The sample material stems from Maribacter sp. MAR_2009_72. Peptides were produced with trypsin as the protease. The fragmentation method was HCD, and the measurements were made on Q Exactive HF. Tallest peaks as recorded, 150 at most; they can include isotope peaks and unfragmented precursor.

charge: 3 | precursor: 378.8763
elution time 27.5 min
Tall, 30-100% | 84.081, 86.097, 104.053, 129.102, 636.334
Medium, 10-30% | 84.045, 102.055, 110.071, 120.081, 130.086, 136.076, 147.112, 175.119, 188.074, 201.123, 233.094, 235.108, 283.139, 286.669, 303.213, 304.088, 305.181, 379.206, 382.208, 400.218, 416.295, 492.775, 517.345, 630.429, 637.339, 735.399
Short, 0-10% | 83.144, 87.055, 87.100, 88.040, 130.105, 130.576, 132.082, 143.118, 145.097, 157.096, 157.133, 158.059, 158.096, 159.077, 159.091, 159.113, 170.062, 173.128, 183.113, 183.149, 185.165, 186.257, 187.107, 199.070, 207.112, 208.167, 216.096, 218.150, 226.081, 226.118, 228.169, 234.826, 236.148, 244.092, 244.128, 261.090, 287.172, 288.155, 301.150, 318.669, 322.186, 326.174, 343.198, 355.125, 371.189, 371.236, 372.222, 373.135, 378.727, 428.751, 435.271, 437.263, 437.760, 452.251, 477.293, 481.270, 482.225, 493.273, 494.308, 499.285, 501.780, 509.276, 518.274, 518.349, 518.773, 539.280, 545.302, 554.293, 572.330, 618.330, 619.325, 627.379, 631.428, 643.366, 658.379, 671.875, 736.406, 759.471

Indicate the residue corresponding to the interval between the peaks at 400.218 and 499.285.
The peaks are 99.067 apart, matching valine (V) with residue mass 99.068.

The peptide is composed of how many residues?
11 residues.

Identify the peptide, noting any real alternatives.
VGDKVPSFSAK, 99%

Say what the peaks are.
84.081 immonium K-NH3, 88.040 immonium D, 120.081 immonium F, 129.102 a2, 130.086 y1-NH3, 130.105 a2 13C, 147.112 y1, 157.096 b2, 201.123 y2-NH3, 218.150 y2, 244.128 a3, 287.172 y3-H2O, 288.155 y3-NH3, 301.150 internal GDK, 305.181 y3, 318.669 y6(2+), 343.198 internal DKV, 372.222 a4, 382.208 b4-H2O, 400.218 b4, 452.251 y4, 481.270 b5-H2O, 499.285 b5, 509.276 y10-H2O(2+), 518.274 y10(2+), 518.773 y10(2+) 13C, 539.280 y5, 618.330 y6-H2O, 636.334 y6, 637.339 y6 13C, 735.399 y7, 736.406 y7 13C

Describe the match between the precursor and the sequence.
The calculated value is m/z 378.8766, and the resulting error is -0.9 ppm.

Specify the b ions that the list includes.
b2, b4 and b5.